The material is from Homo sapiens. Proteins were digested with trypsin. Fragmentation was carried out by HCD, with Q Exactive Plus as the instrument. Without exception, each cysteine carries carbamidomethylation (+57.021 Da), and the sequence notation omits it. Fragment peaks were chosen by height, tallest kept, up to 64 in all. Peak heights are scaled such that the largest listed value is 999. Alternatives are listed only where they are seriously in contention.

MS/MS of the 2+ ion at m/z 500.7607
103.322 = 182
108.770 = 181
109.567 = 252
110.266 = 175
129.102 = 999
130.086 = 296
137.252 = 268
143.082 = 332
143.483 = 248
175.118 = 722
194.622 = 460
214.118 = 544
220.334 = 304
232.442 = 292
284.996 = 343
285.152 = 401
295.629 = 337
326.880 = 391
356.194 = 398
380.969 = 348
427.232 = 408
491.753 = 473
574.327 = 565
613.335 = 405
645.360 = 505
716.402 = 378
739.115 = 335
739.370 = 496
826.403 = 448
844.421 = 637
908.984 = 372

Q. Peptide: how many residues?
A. 12 residues in total.

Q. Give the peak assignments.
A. 175.118 is y1 | 143.082 is b2 | 214.118 is b3 | 285.152 is b4 | 356.194 is b5 | 427.232 is b6 | 826.403 is b11 | 491.753 is precursor-H2O²⁺

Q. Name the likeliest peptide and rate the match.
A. AAAAAAGSGTPR
Match confidence: high